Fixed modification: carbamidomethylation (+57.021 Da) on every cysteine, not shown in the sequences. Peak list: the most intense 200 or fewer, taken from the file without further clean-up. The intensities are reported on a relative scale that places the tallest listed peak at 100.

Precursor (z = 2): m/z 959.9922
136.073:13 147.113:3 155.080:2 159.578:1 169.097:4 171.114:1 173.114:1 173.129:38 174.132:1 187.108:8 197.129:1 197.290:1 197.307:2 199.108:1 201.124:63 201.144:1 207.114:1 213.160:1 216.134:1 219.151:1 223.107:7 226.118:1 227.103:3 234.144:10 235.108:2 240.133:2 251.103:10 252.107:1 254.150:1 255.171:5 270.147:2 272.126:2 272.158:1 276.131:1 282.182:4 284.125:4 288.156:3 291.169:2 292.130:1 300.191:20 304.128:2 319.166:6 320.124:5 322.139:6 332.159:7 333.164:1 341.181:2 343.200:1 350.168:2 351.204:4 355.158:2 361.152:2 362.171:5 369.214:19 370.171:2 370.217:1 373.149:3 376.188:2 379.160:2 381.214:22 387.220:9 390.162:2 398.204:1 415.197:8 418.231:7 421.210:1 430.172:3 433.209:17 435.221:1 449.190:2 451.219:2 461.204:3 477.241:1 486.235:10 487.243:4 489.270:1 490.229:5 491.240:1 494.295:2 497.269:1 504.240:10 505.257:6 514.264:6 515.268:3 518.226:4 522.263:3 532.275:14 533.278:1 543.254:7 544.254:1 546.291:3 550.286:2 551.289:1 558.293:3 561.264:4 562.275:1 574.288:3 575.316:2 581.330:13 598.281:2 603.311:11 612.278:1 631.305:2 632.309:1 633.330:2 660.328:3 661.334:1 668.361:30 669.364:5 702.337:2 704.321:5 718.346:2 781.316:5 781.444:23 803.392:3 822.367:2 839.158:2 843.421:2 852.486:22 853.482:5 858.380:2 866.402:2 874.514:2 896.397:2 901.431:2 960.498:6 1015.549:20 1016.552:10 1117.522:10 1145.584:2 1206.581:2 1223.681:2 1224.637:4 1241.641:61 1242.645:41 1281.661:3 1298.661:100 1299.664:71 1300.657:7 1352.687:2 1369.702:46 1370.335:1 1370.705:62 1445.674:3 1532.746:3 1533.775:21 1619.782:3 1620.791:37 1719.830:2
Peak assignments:
136.073: Y immonium
147.113: y1
155.080: int. GP
169.097: int. VS-H2O
173.129: a2
174.132: a2 M+1
187.108: int. VS
199.108: int. PE-CO
201.124: b2
207.114: int. YA-CO
213.160: int. LV
216.134: y2-H2O
223.107: int. SY-CO
226.118: int. AGP
227.103: int. PE
234.144: y2
235.108: int. YA
251.103: int. SY
252.107: int. SY M+1
254.150: int. ALS-H2O
270.147: int. LSS-H2O
272.158: int. ALS
282.182: b3-H2O
284.125: int. GPE
288.156: int. LSS
292.130: int. YAG
300.191: b3
304.128: int. SYA-H2O
322.139: int. SYA
332.159: int. VSY-H2O
333.164: int. VSY-H2O M+1
350.168: int. VSY
369.214: b4-H2O
370.217: b4-H2O M+1
379.160: int. SYAG
381.214: y3
387.220: b4
421.210: int. VSYA
435.221: int. YALS
461.204: int. PEYA
494.295: y4
532.275: b5-H2O
533.278: b5-H2O M+1
550.286: b5
551.289: b5 M+1
574.288: int. PEYAL
581.330: y5
603.311: b6-H2O
660.328: b7-H2O
661.334: b7-H2O M+1
668.361: y6
669.364: y6 M+1
781.444: y7
852.486: y8
853.482: y8 M+1
1015.549: y9
1016.552: y9 M+1
1241.641: y11
1242.645: y11 M+1
1298.661: y12
1299.664: y12 M+1
1300.657: y12 M+2
1352.687: y13-NH3
1369.702: y13
1370.705: y13 M+1
1532.746: y14
1619.782: y15
ID: SLVSYAGPEYALSSIFSK (prob. 99%)
Mods: none
Theoretical neutral mass: 1917.9724 Da
Share of listed intensity explained: 73%
Bond coverage: 15 of 17
Taxon: Sordaria macrospora
Measured neutral mass: 1917.970 Da
Order not shown by the fragments: S1-L2, P8-E9

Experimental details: This sample is of Sordaria macrospora origin. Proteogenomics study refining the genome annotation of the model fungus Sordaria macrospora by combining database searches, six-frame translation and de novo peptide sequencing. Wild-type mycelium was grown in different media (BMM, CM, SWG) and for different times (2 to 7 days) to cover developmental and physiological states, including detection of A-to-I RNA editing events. The sample: strain: R19027 (wild type); genotype: wild type; genome: PRJNA391581; material: mycelium; time: 7 days; medium: BMM liquid medium; method: trypsin digestion, pH 8. Proteolysis was carried out with trypsin.